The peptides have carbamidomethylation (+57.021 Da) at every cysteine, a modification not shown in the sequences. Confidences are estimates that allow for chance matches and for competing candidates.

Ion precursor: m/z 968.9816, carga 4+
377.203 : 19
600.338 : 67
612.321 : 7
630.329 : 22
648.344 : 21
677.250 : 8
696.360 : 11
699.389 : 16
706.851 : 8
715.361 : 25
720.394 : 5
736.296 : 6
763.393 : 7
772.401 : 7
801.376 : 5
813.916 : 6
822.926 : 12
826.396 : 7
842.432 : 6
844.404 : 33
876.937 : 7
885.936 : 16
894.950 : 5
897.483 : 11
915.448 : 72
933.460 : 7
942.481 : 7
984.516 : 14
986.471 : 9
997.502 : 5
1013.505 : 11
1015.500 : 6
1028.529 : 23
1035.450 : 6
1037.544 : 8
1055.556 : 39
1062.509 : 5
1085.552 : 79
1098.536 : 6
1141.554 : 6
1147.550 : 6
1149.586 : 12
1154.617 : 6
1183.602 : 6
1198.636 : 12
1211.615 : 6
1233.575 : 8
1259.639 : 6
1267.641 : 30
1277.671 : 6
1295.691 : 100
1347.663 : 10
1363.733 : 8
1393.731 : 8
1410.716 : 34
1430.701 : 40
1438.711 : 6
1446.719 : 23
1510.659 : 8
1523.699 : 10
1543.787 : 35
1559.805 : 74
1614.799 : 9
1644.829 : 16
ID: KGEW(ox)LPGLASPDYLTGSLAGDNGFDPLGLAEDPENLK (prob. 0.70)
Fragment assignments:
600.338,y5
612.321,b5-H2O
630.329,b5
648.344,y12 2+
706.851,b13-H2O 2+
715.361,y6
763.393,b14-H2O 2+
772.401,b14 2+
813.916,b15-H2O 2+
822.926,b15 2+
826.396,y7-H2O
842.432,b16-H2O 2+
844.404,y7
885.936,b17-H2O 2+
894.950,b17 2+
897.483,b8
915.448,y8
942.481,b18-H2O 2+
986.471,y19 2+
1028.529,y9
1037.544,b10-H2O
1055.556,b10
1085.552,y10
1198.636,y11
1267.641,b12
1277.671,y12-H2O
1295.691,y12
1410.716,y13
1430.701,b13
1543.787,b14
1614.799,y15
1644.829,b15

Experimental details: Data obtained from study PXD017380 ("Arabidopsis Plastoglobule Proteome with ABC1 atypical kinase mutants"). Organism: Arabidopsis thaliana. Protease for the digest: trypsin. Run on Q Exactive.